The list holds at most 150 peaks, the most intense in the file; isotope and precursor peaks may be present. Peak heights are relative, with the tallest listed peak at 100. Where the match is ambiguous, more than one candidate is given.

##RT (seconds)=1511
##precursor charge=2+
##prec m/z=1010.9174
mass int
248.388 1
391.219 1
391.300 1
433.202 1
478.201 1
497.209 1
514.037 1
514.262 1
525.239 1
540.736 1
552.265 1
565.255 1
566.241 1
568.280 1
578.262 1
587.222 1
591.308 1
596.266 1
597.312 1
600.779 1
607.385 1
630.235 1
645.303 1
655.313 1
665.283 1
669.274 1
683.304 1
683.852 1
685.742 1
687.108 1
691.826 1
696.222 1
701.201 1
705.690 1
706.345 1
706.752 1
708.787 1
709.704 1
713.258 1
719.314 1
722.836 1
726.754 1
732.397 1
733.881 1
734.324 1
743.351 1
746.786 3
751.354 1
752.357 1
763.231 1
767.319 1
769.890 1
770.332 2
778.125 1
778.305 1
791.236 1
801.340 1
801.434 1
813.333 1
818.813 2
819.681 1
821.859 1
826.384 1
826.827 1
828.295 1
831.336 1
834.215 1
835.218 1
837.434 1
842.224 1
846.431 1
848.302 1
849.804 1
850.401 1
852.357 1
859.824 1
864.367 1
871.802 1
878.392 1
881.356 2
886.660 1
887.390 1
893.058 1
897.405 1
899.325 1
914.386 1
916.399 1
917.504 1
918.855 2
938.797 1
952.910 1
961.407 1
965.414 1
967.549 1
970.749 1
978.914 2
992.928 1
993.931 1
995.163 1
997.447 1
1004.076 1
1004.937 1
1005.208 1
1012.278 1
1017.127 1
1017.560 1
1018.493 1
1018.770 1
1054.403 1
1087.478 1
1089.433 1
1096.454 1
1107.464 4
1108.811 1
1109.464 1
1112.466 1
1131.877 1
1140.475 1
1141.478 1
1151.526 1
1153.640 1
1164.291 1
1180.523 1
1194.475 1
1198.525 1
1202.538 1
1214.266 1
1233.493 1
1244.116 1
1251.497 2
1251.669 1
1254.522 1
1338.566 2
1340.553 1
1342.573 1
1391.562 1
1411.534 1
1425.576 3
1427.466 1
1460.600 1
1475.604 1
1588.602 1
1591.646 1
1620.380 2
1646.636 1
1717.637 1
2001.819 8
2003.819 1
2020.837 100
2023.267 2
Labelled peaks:
565.255: y5
767.319: y7
881.356: y9
1107.464: y11
1194.475: y12
1251.497: y13
1338.566: y14
1425.576: y15
1588.602: y16
918.855: y18²⁺
433.202: b4
596.266: b5
683.304: b6
770.332: b7
914.386: b9
1140.475: b11
1254.522: b13
1089.433: y11-H2O
1233.493: y13-H2O
1717.637: y17-H2O
859.824: y17-NH3²⁺
578.262: b5-H2O
665.283: b6-H2O
568.280: a5
655.313: a6
978.914: precursor-CH4SO²⁺
2020.837: precursor
1141.478: b11 iso1
Proposed peptide: LATM[Oxidation]YSSGSPEGGSDSSESR (confidence 90%)
Modifications: oxidation on M4; Elemental formula: C79H125N23O37S; Mass error: -6.2 ppm; Matched intensity: 61%; Bonds covered: 10 of 19; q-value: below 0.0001; Protein match: E3 ubiquitin-protein ligase HECTD1 (HECTD1, Q9ULT8); Measured neutral mass: 2019.820 Da; Order not shown by the fragments: L1-A2, T3-M4, P10-E11, S14-D15, S16-R20

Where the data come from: Sampled organism(s): Homo sapiens. Conditions of this sample: material: esophageal biopsy. Proteins were cut into peptides with trypsin. The measurements were made on timsTOF Pro 2.